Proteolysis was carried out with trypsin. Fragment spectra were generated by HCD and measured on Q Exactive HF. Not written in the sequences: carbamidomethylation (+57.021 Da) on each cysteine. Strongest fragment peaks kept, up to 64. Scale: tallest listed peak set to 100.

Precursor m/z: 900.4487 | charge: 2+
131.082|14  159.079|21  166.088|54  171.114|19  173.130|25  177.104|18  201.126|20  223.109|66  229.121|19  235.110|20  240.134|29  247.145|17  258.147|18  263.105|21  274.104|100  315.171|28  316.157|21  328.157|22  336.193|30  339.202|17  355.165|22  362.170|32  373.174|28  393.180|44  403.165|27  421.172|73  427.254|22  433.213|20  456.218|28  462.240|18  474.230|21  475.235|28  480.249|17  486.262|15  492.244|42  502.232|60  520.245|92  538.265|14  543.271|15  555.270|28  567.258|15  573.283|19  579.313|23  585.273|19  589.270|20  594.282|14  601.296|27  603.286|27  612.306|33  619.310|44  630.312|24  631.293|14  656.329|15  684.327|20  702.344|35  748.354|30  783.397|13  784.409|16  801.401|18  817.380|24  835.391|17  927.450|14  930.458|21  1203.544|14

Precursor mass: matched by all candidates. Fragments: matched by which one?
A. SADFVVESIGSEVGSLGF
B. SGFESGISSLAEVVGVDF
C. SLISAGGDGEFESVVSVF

SADFVVESIGSEVGSLGF, option A.

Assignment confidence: very strong, 99%
Ion assignments:
  274.104 b3
  520.245 b5
  421.172 b4
  223.109 y2
  502.232 b5-H2O
  166.088 y1
  619.310 b6
  393.180 a4
  492.244 a5
  748.354 b7
  336.193 y3
  240.134 int(SIG-H2O)
  373.174 int(GSEV)
  403.165 b4-H2O
  601.296 b6-H2O
  173.130 int(SI-CO)
  817.380 b8-H2O
  579.313 y6
  159.079 b2
  263.105 int(DF)
  930.458 b9-H2O
  235.110 int(DF-CO)
  201.126 int(SI)
  433.213 int(ADFV)
  229.121 int(VE)
  171.114 int(IG)
  258.147 int(SIG)
  462.240 y5-H2O
  835.391 b8
  480.249 y5
  247.145 int(FV)
  131.082 a2
  1203.544 b12-H2O